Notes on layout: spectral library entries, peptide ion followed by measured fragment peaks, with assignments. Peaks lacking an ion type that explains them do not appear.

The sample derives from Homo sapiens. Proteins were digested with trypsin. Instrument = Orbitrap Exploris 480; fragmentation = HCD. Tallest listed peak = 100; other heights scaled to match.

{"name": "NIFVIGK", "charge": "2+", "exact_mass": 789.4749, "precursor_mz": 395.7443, "msms": [[120.081, 22, "imm F"], [129.102, 19, "y1-18"], [130.086, 7, "y1-17"], [147.113, 15, "y1"], [186.124, 10, "y2-18"], [187.107, 3, "y2-17"], [200.139, 100, "a2"], [204.134, 59, "y2"], [219.149, 20, "int(FV-28)"], [228.135, 10, "b2"], [233.165, 2, "int(IF-28)"], [247.144, 24, "int(FV)"], [261.160, 3, "int(IF)"], [282.180, 2, "y5^2+"], [299.208, 2, "y3-18"], [317.218, 51, "y3"], [360.231, 3, "int(IFV)"], [375.202, 2, "b3"], [416.287, 20, "y4"], [563.355, 33, "y5"]]}
How sure: 99%